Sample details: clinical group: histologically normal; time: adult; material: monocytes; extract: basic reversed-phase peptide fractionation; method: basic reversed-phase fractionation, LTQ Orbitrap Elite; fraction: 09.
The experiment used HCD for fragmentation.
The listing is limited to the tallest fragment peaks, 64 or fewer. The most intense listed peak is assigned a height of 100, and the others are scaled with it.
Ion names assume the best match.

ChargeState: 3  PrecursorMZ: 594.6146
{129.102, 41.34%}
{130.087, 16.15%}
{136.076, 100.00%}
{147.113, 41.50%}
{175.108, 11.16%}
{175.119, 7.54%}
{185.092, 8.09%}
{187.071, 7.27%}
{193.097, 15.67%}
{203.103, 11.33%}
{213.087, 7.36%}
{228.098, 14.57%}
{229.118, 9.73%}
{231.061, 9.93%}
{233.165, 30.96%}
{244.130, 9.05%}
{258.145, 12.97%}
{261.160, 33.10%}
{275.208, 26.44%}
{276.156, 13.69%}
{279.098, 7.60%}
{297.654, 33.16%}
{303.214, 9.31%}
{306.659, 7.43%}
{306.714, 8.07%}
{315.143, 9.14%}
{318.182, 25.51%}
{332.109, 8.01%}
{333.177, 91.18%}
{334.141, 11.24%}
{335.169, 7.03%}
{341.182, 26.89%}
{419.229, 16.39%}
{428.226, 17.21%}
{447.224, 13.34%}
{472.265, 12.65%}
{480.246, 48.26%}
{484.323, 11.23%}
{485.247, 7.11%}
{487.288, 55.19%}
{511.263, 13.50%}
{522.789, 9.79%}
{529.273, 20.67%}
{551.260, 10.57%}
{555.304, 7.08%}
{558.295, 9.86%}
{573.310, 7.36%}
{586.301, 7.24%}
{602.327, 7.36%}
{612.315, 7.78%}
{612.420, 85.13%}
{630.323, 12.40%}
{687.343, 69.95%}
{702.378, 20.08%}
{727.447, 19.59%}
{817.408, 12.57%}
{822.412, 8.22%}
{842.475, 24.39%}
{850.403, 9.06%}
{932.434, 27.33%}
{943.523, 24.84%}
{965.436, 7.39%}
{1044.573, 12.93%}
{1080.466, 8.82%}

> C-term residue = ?
That is lysine (K).

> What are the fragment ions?
147.113 y(1) +K | 275.208 y(2) +K | 487.288 y(4) +PD | 702.378 y(6) +SQ | 817.408 y(7) +D | 932.434 y(8) +D | 315.143 b(2) +[Carbamyl]-RD | 428.226 b(3) +L | 529.273 b(4) +T | 630.323 b(5) +T | 687.343 b(6) +G | 850.403 b(7) +Y | 965.436 b(8) +D | 1080.466 b(9) +D | 129.102 y(1)-18 | 130.087 y(1)-17 | 511.263 b(4)-18 | 612.315 b(5)-18 | 306.659 b(5)-18^2 | 335.169 b(6)-18^2 | 602.327 a(5) | 822.412 a(7) | 341.182 int. PDK | 136.076 imm Y

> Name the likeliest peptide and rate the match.
[Carbamyl]-RDLTTGYDDSQPDKK 0.99

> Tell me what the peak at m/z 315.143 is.
Identity of m/z 315.143: b(2) - the first 2 residues (RD), charge 1+.

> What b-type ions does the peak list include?
b2, b3, b4, b5, b6, b7, b8 and b9.

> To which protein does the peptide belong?
Phosphopentomutase (PGM2, Q96G03), residues 519 to 533.